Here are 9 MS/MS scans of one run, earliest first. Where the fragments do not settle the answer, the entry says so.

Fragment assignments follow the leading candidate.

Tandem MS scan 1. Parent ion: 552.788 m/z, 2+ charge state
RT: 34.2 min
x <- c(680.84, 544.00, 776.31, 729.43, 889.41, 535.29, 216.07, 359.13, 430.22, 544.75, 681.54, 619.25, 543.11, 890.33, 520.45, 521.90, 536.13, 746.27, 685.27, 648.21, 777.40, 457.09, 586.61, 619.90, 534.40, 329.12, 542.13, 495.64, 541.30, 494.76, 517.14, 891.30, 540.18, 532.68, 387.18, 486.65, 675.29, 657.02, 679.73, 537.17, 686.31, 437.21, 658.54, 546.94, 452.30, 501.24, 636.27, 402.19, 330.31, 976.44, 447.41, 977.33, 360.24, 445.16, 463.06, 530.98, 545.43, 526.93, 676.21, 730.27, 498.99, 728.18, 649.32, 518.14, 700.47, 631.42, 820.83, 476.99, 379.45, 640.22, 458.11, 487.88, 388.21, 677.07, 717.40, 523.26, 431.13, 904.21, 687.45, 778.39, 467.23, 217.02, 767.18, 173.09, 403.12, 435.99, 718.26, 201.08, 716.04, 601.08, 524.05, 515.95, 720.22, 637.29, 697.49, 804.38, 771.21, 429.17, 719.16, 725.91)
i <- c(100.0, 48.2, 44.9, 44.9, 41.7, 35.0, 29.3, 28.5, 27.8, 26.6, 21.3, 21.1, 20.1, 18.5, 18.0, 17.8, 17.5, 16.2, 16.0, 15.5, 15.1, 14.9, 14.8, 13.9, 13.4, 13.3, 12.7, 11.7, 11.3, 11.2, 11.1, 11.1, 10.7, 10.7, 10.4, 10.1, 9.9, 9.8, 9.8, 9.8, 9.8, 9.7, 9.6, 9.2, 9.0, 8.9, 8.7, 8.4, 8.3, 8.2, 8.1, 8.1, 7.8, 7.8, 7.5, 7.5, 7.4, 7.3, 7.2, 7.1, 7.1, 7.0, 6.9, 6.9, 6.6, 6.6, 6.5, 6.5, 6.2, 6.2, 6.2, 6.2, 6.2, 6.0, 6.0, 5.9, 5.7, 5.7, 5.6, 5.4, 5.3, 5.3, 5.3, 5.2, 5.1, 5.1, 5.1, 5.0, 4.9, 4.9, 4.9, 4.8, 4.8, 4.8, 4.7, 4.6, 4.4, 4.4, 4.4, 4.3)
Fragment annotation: y3 +PDK = 359.13 | y4 +A = 430.22 | y5 +A = 501.24 | y6 +F = 648.21 | y8 +GA = 776.31 | y9 +I = 889.41 | y9++ = 445.16 | b2 +SQ = 216.07 | b3 +I = 329.12 | b5 +GA = 457.09 | b7 +FA = 675.29 | b8 +A = 746.27 | a5 = 429.17 | precursor-H2O++ = 544.00 | y4 isotope = 431.13 | b5 isotope = 458.11 | y6 isotope = 649.32 | y8 isotope = 777.40 | y9 isotope = 890.33
Likeliest peptide: SQIGAFAAPDK
Posterior probability: 0.95
Explained intensity: 30%
Order not shown by the fragments: S1-Q2, G4-A5, P9-K11

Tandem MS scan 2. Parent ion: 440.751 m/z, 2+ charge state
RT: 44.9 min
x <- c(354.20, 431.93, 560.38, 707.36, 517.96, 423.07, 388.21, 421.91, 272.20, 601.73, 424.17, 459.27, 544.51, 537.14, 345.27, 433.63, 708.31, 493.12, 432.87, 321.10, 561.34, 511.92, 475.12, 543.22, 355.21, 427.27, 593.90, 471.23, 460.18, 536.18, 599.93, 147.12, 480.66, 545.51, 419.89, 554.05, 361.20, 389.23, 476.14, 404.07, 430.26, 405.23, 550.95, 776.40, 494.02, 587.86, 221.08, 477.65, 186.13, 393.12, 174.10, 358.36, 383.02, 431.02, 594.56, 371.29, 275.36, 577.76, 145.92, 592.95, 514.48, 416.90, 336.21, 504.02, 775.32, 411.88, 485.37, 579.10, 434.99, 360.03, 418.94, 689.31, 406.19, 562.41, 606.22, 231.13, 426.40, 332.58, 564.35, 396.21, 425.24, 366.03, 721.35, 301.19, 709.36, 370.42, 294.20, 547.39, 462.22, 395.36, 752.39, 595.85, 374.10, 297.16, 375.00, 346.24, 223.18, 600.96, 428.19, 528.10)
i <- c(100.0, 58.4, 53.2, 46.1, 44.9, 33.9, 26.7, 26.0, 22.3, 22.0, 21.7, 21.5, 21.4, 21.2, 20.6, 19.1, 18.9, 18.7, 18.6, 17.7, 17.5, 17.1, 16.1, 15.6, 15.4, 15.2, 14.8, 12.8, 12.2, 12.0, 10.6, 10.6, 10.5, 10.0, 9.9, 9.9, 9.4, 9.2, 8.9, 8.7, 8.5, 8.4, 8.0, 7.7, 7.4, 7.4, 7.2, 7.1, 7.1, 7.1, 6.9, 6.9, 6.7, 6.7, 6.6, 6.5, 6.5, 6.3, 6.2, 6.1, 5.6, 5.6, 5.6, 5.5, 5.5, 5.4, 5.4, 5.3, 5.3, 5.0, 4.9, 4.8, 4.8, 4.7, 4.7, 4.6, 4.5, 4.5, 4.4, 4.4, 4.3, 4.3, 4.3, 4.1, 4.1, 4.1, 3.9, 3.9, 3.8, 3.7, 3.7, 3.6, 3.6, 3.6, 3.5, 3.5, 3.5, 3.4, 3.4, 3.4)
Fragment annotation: y1 +K = 147.12 | y3 +LK = 388.21 | y4 +A = 459.27 | y5 +T = 560.38 | y6 +F = 707.36 | y6++ = 354.20 | b2 +(ac)-MF = 321.10 | b4 +TA = 493.12 | b5 +L = 606.22 | b3-H2O = 404.07 | b4-H2O = 475.12 | a1 = 145.92 | precursor-H2O++ = 431.93 | y3 isotope = 389.23 | b4 isotope = 494.02 | y5 isotope = 561.34 | y6 isotope = 708.31
Likeliest peptide: (ac)-MFTALKK
Posterior probability: 0.90
Explained intensity: 37%
Order not shown by the fragments: none

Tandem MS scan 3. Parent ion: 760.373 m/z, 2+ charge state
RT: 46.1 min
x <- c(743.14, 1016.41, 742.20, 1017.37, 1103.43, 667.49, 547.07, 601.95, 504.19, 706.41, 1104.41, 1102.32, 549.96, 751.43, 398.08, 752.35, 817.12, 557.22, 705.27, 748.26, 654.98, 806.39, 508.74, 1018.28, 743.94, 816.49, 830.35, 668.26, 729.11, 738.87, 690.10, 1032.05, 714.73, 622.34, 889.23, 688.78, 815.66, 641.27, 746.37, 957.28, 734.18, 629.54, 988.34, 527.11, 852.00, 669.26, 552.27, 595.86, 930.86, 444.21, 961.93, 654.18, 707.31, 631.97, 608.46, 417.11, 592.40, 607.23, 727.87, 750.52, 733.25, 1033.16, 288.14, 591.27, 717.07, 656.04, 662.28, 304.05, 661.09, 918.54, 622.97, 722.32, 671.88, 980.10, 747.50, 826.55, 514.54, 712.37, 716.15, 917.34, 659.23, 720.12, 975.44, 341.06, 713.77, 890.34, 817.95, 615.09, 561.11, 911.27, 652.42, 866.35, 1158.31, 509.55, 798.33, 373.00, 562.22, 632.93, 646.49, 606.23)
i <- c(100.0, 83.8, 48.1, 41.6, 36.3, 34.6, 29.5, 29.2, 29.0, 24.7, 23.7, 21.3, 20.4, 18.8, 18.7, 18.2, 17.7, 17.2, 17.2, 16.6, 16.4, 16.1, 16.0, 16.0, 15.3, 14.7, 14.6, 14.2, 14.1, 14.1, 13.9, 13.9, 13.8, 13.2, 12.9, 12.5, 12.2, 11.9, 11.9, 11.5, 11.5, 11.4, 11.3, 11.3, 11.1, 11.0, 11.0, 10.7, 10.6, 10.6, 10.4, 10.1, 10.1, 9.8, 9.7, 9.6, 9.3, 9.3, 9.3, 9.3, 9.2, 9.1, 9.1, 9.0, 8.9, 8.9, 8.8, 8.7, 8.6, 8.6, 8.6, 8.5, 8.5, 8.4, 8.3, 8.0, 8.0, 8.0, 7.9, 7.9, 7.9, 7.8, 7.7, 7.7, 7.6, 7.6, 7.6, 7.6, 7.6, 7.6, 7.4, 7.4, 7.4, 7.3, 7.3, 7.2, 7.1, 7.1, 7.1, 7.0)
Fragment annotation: y2 +IR = 288.14 | y5 +SGE = 561.11 | y7 +GS = 705.27 | y8 +T = 806.39 | y10 +PL = 1016.41 | b3 +MGD = 304.05 | b5 +IS = 504.19 | b4 or y3 = 417.11 | y11 or b12 = 1103.43 | precursor-H2O++ = 751.43 | y10 isotope = 1017.37
Likeliest peptide: MGDISPLTGSSGEIR
Posterior probability: 0.70

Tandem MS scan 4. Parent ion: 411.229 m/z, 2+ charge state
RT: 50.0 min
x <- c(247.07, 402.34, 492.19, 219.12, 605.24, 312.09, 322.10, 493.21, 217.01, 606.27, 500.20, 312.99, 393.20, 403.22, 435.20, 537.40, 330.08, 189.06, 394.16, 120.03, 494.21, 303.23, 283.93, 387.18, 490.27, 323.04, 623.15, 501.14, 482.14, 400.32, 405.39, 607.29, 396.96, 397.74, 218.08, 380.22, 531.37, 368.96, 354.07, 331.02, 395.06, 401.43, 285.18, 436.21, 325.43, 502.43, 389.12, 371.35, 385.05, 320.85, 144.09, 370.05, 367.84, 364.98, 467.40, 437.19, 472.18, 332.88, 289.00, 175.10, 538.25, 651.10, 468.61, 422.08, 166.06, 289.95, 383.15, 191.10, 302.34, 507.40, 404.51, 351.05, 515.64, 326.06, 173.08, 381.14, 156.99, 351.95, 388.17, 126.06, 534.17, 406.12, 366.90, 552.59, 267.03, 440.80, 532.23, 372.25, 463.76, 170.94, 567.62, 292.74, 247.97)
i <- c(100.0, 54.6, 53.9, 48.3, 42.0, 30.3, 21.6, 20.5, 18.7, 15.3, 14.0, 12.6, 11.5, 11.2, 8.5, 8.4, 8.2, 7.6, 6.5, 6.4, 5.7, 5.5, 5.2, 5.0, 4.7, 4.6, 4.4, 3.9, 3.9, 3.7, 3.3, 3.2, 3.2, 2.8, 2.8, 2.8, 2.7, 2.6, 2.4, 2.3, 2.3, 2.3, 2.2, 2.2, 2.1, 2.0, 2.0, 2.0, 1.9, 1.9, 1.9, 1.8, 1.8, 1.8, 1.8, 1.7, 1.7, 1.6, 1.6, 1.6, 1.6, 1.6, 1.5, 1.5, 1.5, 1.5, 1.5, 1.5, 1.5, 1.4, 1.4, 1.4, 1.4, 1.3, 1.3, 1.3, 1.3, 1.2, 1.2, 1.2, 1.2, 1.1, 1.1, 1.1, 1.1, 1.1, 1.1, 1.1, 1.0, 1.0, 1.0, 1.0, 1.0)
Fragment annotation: y2 +FR = 322.10 | y3 +I = 435.20 | y4 +G = 492.19 | y4++ = 247.07 | y5 +L = 605.24 | b2 +DT = 217.01 | b3 +L = 330.08 | b4 +G = 387.18 | b5 +I = 500.20 | b3-H2O = 312.09 | b5-H2O = 482.14 | a2 = 189.06 | precursor-H2O++ = 402.34 | Imm-F = 120.03 | b4 isotope = 388.17 | y3 isotope = 436.21 | y4 isotope = 493.21 | b5 isotope = 501.14 | y5 isotope = 606.27
Likeliest peptide: DTLGIFR
Posterior probability: 0.90
Explained intensity: 64%
Order not shown by the fragments: D1-T2, F6-R7

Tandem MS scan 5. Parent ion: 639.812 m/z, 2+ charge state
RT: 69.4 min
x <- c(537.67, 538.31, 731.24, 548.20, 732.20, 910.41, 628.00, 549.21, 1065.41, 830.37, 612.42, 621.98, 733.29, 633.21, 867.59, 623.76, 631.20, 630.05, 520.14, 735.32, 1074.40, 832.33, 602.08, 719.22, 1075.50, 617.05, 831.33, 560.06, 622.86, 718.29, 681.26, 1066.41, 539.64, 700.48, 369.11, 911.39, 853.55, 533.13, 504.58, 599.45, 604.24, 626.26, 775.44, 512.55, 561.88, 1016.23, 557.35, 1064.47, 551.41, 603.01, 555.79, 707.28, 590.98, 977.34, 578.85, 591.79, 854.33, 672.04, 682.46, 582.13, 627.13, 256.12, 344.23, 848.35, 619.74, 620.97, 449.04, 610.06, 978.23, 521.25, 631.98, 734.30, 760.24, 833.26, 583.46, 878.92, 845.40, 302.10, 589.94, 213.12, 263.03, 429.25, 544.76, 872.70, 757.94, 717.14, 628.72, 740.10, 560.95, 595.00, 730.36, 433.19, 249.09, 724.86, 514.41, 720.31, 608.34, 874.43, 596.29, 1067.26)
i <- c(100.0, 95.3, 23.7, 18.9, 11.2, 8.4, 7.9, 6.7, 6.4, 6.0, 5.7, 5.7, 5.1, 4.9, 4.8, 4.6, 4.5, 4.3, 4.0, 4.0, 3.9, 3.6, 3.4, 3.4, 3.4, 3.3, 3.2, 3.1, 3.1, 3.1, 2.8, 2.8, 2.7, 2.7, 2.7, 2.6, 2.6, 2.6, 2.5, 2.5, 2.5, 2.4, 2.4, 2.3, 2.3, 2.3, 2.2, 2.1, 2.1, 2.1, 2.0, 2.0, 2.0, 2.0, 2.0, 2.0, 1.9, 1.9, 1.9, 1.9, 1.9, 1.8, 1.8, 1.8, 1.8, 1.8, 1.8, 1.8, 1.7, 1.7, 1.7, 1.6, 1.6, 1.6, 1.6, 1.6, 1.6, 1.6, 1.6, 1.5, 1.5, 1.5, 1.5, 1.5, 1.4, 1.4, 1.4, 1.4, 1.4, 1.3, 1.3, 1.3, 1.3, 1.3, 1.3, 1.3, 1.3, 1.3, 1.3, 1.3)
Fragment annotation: y6 = 731.24 | y7 +V = 830.37 | y9 +PF = 1074.40 | y9++ = 537.67 | b5 = 548.20 | b5 isotope = 549.21 | y6 isotope = 732.20 | y7 isotope = 831.33
Likeliest peptide: GFPFVPDEWGK
Posterior probability: 0.50

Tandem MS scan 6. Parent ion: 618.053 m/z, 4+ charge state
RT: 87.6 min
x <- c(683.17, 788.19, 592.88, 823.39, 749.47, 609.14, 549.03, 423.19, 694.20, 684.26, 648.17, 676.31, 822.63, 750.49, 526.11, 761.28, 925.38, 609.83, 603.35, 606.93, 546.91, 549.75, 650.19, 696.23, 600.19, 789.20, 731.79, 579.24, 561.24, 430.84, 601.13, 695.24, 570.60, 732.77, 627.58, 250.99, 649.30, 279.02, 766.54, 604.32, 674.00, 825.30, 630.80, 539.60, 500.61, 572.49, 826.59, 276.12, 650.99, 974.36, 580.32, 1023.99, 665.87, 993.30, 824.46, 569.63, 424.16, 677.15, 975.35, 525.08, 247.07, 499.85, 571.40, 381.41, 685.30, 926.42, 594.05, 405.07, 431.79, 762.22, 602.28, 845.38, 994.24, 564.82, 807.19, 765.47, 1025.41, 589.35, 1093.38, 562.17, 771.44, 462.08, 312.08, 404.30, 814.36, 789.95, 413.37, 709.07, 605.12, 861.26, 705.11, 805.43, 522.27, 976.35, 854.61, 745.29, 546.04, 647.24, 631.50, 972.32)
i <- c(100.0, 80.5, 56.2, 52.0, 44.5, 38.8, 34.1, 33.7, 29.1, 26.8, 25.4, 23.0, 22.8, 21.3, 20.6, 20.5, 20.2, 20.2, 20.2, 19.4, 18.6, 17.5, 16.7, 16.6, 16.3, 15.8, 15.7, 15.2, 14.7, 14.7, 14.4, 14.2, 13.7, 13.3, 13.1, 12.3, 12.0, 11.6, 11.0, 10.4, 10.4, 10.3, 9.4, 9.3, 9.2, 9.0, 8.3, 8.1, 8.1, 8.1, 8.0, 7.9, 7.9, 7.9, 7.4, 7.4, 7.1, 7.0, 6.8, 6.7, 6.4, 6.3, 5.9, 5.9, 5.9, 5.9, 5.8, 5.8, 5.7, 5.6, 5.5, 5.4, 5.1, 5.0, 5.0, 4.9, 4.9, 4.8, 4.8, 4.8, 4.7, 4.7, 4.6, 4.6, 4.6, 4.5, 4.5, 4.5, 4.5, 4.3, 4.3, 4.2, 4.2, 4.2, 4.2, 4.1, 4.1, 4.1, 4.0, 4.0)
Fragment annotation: y2 +TR = 276.12 | y3 +F = 423.19 | y4 +V = 522.27 | y6 +DG = 694.20 | y7 +M = 825.30 | y8 +F = 972.32 | y10++ +DE = 609.14 | b11++ = 627.58 | b13++ +DE = 749.47 | b14++ +F = 823.39 | b14+++ = 549.03 | b15+++ +M = 592.88 | b17++ +DG = 974.36 | b17+++ = 650.19 | b18++ +V = 1023.99 | b18+++ = 683.17 | b5-H2O or y5-H2O = 561.24 | y5 or b5 = 579.24 | y6 isotope = 695.24
Likeliest peptide: RLDGHEYVAVIDEFMDGVFTR
Posterior probability: 0.98
Explained intensity: 37%
Order not shown by the fragments: R1-I11, D12-E13, D16-G17, T20-R21

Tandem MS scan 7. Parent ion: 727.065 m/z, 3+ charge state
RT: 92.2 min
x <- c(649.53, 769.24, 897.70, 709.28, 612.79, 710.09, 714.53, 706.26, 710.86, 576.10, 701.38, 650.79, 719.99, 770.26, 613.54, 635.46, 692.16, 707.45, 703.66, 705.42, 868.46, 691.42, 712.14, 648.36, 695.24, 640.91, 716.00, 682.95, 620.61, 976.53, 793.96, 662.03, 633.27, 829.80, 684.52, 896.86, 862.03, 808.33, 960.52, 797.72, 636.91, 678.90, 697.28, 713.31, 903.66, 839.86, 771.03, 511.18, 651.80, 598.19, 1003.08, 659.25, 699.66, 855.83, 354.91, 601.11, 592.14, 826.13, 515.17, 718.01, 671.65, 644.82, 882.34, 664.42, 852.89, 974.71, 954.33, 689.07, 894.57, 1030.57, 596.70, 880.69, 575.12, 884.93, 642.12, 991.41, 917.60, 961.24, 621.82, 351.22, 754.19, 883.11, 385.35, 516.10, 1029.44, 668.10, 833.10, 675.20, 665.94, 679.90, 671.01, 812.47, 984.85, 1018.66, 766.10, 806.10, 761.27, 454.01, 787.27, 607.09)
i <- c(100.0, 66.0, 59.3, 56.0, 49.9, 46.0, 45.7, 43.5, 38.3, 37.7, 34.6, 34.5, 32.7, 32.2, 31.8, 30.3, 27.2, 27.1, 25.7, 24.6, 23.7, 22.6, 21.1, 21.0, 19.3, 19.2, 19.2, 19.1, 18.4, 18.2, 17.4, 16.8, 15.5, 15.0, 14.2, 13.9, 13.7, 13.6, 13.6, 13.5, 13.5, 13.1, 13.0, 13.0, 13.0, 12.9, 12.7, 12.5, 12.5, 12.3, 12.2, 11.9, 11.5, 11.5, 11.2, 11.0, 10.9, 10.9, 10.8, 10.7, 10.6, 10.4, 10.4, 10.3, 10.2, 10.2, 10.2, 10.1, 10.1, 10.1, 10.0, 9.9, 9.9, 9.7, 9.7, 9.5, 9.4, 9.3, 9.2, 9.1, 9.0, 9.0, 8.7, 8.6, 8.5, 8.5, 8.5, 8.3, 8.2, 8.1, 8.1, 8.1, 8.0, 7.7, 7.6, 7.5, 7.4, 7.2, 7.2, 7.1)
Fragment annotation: y11++ = 648.36 | y14++ +LLE = 826.13 | y15++ +H = 894.57 | b9++ = 576.10 | b10++ +F = 649.53 | b11++ +L = 706.26 | b14++ +PLD = 868.46 | b16++ +LA = 960.52 | y7 or y13++ = 769.24
Likeliest peptide: DLYHLLEHEFLPLDLALK
Posterior probability: 0.95
Explained intensity: 18%
Order not shown by the fragments: D1-Y3, L5-E7, H8-E9, P12-D14, L15-A16, L17-K18

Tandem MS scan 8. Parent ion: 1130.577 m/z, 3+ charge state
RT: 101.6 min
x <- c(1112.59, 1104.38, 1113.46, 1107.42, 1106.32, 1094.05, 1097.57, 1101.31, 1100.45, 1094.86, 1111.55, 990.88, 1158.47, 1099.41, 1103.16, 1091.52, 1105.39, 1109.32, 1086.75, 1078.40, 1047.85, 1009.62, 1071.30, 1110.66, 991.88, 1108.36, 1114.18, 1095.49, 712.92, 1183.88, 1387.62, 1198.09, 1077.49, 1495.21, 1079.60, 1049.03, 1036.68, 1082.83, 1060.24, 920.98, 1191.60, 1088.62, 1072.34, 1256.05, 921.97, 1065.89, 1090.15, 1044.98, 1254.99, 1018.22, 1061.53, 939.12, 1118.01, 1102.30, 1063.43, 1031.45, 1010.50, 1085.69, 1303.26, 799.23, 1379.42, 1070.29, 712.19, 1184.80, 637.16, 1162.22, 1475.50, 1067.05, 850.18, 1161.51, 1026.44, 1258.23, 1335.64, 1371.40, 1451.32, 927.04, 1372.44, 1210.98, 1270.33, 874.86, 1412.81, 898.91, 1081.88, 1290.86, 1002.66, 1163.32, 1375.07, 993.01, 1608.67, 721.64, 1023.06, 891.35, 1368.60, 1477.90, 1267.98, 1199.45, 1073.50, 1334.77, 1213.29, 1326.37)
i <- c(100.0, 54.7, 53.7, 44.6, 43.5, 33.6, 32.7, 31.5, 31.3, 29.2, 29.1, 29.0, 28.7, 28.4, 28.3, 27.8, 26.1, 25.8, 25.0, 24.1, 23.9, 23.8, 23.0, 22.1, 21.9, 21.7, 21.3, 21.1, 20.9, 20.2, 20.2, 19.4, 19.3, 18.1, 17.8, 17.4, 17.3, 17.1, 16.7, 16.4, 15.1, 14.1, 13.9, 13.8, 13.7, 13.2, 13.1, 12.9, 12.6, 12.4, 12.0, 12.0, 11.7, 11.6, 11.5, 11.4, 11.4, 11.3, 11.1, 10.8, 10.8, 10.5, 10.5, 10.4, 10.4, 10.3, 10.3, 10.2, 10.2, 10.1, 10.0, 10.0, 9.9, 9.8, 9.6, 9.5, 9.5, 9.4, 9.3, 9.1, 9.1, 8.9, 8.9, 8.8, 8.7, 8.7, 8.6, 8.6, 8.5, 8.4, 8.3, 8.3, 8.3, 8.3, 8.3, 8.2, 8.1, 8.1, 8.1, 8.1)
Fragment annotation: none
Likeliest peptide: no peptide assigned

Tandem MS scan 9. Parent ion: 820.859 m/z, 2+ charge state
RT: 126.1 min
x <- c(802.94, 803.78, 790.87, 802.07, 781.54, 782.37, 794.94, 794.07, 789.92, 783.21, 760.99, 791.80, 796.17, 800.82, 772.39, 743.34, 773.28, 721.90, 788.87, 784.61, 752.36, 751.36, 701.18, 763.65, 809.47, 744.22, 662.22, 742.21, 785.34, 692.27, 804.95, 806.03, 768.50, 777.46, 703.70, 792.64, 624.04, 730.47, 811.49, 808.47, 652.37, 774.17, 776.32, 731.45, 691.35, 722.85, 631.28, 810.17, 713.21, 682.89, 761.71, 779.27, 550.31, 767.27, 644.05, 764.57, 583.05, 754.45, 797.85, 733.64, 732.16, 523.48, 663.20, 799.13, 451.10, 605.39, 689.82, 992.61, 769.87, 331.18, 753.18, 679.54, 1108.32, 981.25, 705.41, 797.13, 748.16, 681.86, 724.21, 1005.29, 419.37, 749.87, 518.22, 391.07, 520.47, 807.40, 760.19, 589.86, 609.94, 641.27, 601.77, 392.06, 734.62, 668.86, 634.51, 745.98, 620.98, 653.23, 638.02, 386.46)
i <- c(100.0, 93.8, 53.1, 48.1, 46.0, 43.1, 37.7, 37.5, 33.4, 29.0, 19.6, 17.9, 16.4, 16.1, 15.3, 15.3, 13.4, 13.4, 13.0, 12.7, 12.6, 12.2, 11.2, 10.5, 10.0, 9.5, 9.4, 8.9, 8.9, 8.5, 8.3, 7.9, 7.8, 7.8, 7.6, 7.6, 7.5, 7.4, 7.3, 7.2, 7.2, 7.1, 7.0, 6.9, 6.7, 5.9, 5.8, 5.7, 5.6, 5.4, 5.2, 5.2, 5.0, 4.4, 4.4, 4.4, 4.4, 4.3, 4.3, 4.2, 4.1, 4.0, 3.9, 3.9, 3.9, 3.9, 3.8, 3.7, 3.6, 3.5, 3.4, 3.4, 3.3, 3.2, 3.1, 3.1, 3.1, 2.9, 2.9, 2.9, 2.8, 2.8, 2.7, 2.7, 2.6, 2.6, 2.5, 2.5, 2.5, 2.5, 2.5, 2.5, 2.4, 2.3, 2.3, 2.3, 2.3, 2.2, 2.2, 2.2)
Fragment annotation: none
Likeliest peptide: unidentified

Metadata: The digestion used trypsin. MS/MS fragmentation: CID. Expect fragment mass errors of up to 0.5 m/z.